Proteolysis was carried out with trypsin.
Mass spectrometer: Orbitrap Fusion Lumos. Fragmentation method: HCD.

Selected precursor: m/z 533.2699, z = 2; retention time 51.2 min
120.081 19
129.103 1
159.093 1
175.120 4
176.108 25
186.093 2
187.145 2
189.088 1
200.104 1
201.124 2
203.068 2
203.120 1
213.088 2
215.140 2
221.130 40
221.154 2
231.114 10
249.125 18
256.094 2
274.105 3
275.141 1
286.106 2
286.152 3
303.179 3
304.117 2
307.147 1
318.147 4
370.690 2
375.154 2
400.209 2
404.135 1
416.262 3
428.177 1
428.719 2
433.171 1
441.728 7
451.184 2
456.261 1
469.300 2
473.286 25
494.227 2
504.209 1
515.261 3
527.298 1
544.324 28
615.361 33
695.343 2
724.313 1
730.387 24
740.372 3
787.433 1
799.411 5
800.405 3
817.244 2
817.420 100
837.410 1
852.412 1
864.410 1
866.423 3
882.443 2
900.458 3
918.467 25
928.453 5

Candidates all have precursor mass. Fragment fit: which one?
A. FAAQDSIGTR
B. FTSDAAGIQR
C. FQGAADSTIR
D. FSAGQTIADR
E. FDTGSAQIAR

Candidate B, FTSDAAGIQR. How many b and y ions match? 2 for A, 11 for B, 2 for C, 2 for D and 2 for E.

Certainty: 0.99
Fragment annotation: {"y1": 175.12, "y2": 303.18, "y3": 416.26, "y4": 473.29, "y5": 544.32, "y6": 615.36, "y7": 730.39, "y8": 817.42, "y9": 918.47, "b2": 249.13, "b4": 451.18, "y2-NH3": 286.15, "y4-NH3": 456.26, "y5-NH3": 527.30, "y8-H2O": 799.41, "y8-H2O 2+": 400.21, "y9-H2O": 900.46, "b2-H2O": 231.11, "b3-H2O": 318.15, "b4-H2O": 433.17, "b5-H2O": 504.21, "a2": 221.13, "TS internal": 189.09, "AAG internal": 200.10, "SD internal": 203.07, "SDA-H2O internal": 256.09, "SDA internal": 274.11, "TSD-H2O internal": 286.11, "TSD internal": 304.12, "TSDA internal": 375.15, "immonium F": 120.08}